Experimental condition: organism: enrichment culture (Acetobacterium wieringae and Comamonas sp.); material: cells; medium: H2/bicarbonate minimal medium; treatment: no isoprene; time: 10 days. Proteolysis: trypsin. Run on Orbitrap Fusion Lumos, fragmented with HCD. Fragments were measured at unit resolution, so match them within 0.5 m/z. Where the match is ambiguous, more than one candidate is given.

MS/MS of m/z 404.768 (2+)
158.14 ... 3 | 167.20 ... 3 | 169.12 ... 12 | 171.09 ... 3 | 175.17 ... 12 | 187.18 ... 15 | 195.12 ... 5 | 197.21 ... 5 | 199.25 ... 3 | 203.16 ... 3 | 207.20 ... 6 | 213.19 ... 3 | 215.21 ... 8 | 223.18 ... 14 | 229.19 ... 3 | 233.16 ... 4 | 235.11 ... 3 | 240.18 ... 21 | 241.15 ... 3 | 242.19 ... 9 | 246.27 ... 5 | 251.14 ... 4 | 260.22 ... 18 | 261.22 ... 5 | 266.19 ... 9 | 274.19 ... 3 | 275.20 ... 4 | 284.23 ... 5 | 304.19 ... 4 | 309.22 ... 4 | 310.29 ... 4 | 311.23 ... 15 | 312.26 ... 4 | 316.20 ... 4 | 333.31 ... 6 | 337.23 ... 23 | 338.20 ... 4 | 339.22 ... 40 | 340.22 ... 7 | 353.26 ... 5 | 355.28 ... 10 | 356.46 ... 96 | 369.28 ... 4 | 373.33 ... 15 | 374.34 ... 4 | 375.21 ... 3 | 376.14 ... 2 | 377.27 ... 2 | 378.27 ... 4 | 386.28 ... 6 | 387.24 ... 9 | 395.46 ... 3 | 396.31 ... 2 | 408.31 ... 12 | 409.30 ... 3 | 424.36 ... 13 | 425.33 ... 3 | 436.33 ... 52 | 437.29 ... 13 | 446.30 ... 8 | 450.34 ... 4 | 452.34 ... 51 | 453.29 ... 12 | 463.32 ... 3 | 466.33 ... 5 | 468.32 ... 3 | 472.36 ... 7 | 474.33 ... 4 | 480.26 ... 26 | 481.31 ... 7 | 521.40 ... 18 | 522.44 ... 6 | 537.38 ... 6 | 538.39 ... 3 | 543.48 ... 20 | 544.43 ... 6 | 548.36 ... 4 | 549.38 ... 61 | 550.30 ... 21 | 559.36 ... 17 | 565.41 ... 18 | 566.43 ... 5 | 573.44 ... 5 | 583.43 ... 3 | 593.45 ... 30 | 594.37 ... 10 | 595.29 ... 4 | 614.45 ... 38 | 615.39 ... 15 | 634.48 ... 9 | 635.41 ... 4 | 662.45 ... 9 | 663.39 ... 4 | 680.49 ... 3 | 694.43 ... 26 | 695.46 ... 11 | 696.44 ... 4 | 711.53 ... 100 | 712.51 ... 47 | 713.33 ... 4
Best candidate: PPAAVLLK
How sure: 99%
Next best: none close
Mods: none | Formula: C39H69N9O9 | Explained intensity: 52% | Bonds covered: 7 of 7 | Residues the ladder does not order: none
Identified fragments: a2 at 167.20; b2 at 195.12; y2-H2O at 242.19; y2 at 260.22; b3 at 266.19; b4 at 337.23; y3-H2O at 355.28; y7++ at 356.46; y3 at 373.33; y3 13C at 374.34; a5 at 408.31; b5 at 436.33; b5 13C at 437.29; y4 at 472.36; a6 at 521.40; y5 at 543.48; y5 13C at 544.43; b6 at 549.38; b6 13C at 550.30; y6 at 614.45; y6 13C at 615.39; a7 at 634.48; b7 at 662.45; b7 13C at 663.39; y7 at 711.53; y7 13C at 712.51